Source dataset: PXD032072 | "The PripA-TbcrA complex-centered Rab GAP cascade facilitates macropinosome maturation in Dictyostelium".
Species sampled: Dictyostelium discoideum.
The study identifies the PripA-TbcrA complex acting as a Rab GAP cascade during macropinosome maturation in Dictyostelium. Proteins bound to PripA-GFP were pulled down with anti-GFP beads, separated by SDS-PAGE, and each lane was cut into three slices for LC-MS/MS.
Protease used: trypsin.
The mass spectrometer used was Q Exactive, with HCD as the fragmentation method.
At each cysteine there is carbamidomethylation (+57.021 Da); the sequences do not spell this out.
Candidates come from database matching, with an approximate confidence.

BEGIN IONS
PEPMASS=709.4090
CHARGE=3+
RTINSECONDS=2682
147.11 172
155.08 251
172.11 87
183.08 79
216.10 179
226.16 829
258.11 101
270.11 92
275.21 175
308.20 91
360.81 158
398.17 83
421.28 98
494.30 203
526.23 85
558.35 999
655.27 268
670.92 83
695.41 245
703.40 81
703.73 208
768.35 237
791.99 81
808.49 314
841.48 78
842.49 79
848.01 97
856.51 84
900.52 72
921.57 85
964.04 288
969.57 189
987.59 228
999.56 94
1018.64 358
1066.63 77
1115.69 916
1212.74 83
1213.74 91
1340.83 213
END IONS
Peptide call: QASQQ(deam)ELPKPPILSGYLKK
Match probability: 0.80
Other possibilities: QASQ(deam)QELPKPPILSGYLKK [0.10]; QASQQELPKPPILSGYLKK as its M+1 isotope [0.05]
Protein match: PH domain-containing protein DDB_G0275795 (DDB_G0275795, Q1ZXL0); Residues: 115-133; Protein's organism: Dictyostelium discoideum; Precursor neutral mass: 2125.205 Da
Fragment annotation (best match): 147.11 -> y1, 172.11 -> a2, 183.08 -> b2-NH3, 216.10 -> internal SQ, 226.16 -> internal PK, 258.11 -> internal QQ(deam), 270.11 -> b3-NH3, 275.21 -> y2, 308.20 -> internal PPI, 398.17 -> b4-NH3, 421.28 -> internal PPIL, 526.23 -> b5-H2O, 558.35 -> y10 2+, 655.27 -> b6-H2O, 670.92 -> y12 2+, 695.41 -> y6, 703.40 -> precursor-H2O 3+, 703.73 -> precursor-NH3 3+, 768.35 -> b7-H2O, 791.99 -> y14 2+, 808.49 -> y7, 856.51 -> y15 2+, 921.57 -> y8, 964.04 -> y17 2+, 999.56 -> y18 2+, 1018.64 -> y9, 1115.69 -> y10, 1340.83 -> y12